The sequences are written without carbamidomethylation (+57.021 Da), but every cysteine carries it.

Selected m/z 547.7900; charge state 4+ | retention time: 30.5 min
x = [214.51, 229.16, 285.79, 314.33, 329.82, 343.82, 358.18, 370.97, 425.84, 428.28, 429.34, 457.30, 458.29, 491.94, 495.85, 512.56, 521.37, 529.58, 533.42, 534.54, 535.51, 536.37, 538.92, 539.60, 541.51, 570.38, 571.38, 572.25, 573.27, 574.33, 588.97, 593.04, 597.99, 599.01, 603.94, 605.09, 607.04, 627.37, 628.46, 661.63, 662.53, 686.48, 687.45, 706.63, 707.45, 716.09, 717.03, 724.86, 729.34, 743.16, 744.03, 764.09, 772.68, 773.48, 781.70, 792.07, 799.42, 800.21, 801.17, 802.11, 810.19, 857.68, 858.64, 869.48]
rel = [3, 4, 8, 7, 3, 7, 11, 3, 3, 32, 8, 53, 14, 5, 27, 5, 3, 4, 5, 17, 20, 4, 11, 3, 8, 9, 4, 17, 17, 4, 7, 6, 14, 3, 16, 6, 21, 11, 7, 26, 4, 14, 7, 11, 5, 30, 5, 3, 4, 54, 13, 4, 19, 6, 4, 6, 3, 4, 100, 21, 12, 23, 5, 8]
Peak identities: 358.18 is y3, 428.28 is y8(2+), 457.30 is y4, 458.29 is y4 iso1, 495.85 is y13(3+), 570.38 is y5, 571.38 is y5 iso1, 573.27 is b5-H2O, 603.94 is y11(2+), 627.37 is y6, 661.63 is y12(2+), 686.48 is b6-H2O, 687.45 is b6-H2O iso1, 716.09 is b12-H2O(2+), 724.86 is b12(2+), 743.16 is y13(2+), 799.42 is y14(2+), 801.17 is b14-H2O(2+), 810.19 is b14(2+), 857.68 is b15-H2O(2+)
Proposed peptide: ENHPLLYDTHLDLGLVNPK [almost certain, 99%]
Mods: none
Chemical formula: C99H154N26O30
Calculated mass: 2187.1324 Da
Matched intensity: 58%
Bonds covered: 10 of 18
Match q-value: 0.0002
Observed mass: 2187.131 Da

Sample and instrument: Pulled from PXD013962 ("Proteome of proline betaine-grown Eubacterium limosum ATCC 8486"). The sample was obtained from Eubacterium limosum. Experimental condition: strain: ATCC 8486; material: cells; medium: defined medium with 50 mM proline betaine; treatment: growth substrate proline betaine. The protease here was trypsin. Instrument for these spectra: Orbitrap Fusion. Fragment masses are of low resolution, good to about 0.5 m/z.